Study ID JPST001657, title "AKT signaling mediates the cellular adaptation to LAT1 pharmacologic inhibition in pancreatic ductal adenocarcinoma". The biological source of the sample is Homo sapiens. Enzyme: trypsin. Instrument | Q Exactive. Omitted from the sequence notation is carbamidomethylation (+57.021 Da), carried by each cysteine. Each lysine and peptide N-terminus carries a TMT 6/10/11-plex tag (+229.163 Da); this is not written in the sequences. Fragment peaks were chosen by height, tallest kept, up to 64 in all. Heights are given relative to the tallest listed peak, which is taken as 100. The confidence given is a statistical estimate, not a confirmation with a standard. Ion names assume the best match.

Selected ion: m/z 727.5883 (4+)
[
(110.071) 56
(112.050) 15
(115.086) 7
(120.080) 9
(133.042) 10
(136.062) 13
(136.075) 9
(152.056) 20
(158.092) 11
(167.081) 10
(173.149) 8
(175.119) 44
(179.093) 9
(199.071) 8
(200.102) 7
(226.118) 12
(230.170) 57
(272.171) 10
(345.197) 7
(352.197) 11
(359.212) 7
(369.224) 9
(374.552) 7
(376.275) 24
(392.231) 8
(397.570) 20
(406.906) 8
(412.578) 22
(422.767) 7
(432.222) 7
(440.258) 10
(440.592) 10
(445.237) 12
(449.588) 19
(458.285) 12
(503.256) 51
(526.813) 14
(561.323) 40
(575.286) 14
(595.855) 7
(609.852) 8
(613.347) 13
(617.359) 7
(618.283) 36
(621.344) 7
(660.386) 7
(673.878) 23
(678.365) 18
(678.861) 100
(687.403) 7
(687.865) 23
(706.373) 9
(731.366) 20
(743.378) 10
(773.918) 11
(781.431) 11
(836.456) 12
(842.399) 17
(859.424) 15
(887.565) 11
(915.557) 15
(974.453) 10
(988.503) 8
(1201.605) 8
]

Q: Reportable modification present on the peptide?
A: Yes, the peptide bears phosphorylation on S8.

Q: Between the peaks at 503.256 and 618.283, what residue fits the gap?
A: Peak-to-peak difference 115.027; matches aspartate (D), residue mass 115.027.

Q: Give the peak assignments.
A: 175.12 [y1]; 432.22 [y3]; 503.26 [y4]; 618.28 [y5]; 731.37 [y6]; 859.42 [y7]; 974.45 [y8]; 422.77 [b5++]; 915.56 [b6]; 458.29 [b6++]; 526.81 [b7++]; 158.09 [y1-NH3]; 842.40 [y7-NH3]; 617.36 [b3-NH3]; 1201.61 [b8-H2O]; 561.32 [b8-H3PO4++]; 609.85 [b9-H3PO4++]; 673.88 [b10-H3PO4++]; 773.92 [b12-H3PO4++]; 887.57 [a6]; 200.10 [int QA]; 226.12 [int PQ]; 110.07 [H immonium]; 120.08 [F immonium]; 133.04 [C(cam) immonium]; 230.17 [whole tag]

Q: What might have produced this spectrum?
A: RTFPLAHS(ph)PQAECEDQLDAQER
Assignment confidence: almost certain